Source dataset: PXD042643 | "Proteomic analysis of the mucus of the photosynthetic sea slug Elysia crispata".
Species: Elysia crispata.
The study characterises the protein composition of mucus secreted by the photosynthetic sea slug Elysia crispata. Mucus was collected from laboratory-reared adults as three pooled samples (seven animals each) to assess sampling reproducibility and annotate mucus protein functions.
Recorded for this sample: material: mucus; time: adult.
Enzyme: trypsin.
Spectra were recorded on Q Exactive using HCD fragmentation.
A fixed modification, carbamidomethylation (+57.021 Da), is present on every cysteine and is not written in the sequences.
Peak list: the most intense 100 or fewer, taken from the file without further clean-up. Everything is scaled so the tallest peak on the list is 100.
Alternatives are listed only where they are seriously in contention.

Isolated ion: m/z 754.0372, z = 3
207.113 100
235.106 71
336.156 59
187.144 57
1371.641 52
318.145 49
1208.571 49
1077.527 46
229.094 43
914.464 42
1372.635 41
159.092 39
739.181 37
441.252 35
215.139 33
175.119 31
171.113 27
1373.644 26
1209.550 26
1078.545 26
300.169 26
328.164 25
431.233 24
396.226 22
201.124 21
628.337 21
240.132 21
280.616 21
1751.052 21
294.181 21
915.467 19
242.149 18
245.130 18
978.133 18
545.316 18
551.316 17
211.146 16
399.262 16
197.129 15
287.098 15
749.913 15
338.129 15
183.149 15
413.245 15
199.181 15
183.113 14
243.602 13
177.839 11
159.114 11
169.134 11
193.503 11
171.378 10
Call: AYTLLGGNVYMYSFEEKFK, probability 0.90
Chemical formula: C107H154N22O30S | Theoretical neutral mass: 2259.0922 Da | Error: -1.1 ppm | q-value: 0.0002
Identified fragments:
294.18 → y2
551.32 → y4
914.46 → y7
1077.53 → y8
1208.57 → y9
1371.64 → y10
235.11 → b2
336.16 → b3
318.15 → b3-H2O
431.23 → b4-H2O
207.11 → a2
229.09 → int(GGN)
328.16 → int(GGNV)
915.47 → y7 M+1
1372.64 → y10 M+1
1373.64 → y10 M+2